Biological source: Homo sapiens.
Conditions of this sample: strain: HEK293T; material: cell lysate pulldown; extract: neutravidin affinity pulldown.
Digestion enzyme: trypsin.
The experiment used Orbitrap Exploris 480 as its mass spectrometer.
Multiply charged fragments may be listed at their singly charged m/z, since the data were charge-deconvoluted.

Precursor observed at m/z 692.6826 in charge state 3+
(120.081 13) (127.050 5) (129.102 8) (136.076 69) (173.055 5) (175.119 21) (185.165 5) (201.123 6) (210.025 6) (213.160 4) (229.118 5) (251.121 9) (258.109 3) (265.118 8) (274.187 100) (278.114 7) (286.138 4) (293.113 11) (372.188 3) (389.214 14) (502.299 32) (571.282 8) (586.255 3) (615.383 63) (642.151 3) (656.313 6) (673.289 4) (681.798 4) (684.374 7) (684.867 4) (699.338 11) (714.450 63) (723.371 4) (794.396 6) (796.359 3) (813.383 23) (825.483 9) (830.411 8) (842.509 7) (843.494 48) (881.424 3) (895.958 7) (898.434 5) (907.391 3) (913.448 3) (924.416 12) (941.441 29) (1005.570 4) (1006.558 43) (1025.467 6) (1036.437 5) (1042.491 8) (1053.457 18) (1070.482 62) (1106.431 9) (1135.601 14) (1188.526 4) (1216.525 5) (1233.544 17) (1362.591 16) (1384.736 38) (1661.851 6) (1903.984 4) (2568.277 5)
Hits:
1) GDLERQNQEYQ(+0.98)VLLDVR (99%)
PTMs: deamidation on Q11
Molecular formula: C88H142N26O32
Error: -1.1 ppm
Matched intensity: 81%
Cleavages seen: 15 of 16
Precursor neutral mass: 2075.026 Da
Order not shown by the fragments: G1-D2
What each peak is: 175.119 y1+ | 274.187 y2+ | 389.214 y3+ | 502.299 y4+ | 615.383 y5+ | 714.450 y6+ | 843.494 y7+ | 1006.558 y8+ | 1135.601 y9+ | 1661.851 y13+ | 895.958 y14++ | 1903.984 y15+ | 173.055 b2+ | 286.138 b3+ | 571.282 b5+ | 699.338 b6+ | 813.383 b7+ | 941.441 b8+ | 1070.482 b9+ | 1233.544 b10+ | 1362.591 b11+ | 681.798 b11++ | 372.188 y3-NH3+ | 825.483 y7-H2O+ | 796.359 b7-NH3+ | 924.416 b8-NH3+ | 1053.457 b9-NH3+ | 1216.525 b10-NH3+ | 673.289 b11-NH3++ | 913.448 a8+ | 1042.491 a9+ | 185.165 int(VL-CO) | 201.123 int(DL-CO) | 213.160 int(VL) | 229.118 int(DL) | 258.109 int(QE) | 265.118 int(EY-CO) | 293.113 int(EY) | 136.076 imm(Y)